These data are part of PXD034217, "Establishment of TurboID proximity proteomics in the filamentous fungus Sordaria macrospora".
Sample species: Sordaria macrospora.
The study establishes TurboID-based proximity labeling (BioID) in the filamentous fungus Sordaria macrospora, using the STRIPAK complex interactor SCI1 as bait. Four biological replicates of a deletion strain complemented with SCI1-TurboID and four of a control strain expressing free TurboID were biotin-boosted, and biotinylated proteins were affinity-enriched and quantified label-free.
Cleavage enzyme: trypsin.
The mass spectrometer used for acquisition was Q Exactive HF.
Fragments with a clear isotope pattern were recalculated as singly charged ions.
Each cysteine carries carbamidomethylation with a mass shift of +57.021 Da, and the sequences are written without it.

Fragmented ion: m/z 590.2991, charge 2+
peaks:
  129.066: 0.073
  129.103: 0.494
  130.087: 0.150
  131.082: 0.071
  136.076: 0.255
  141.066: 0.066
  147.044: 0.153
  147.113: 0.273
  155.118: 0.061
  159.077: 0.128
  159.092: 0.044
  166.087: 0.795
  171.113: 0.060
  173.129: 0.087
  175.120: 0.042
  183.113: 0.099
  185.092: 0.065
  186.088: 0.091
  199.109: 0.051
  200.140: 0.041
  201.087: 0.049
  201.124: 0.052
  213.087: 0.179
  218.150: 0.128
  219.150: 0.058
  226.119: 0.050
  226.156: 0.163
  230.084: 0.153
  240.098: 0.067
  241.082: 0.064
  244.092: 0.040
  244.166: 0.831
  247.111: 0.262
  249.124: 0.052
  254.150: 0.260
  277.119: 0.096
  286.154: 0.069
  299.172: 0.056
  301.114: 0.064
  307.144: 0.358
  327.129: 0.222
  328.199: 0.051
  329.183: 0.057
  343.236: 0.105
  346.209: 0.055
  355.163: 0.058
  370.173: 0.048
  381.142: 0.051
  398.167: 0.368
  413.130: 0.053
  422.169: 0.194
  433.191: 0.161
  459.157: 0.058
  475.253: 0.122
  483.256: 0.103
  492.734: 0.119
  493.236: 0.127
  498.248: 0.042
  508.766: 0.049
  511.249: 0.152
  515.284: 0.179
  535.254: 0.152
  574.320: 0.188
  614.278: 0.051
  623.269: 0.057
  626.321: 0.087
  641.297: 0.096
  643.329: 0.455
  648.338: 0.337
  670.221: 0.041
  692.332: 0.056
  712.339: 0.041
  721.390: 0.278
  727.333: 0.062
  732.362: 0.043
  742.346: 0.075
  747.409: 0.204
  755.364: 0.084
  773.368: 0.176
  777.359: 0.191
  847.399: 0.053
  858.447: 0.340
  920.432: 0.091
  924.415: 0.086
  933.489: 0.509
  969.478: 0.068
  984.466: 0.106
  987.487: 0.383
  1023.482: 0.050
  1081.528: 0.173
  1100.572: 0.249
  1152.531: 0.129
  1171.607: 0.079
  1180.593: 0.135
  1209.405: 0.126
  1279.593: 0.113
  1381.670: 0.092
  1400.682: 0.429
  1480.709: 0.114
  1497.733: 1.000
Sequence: VM[+15.9949]WVLLDCK, 99%
PTMs: oxidation on M2; Calculated mass: 1178.5828 Da; Mass error: +0.7 ppm; Bond coverage: 7 of 8; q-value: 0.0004; Precursor neutral mass: 1178.584 Da
Peak identities:
147.11 → y1
307.14 → y2
422.17 → y3
535.25 → y4
648.34 → y5
747.41 → y6
933.49 → y7
247.11 → b2
433.19 → b3
129.10 → y1-H2O
130.09 → y1-NH3
183.11 → b2-CH4SO
159.09 → imm(W)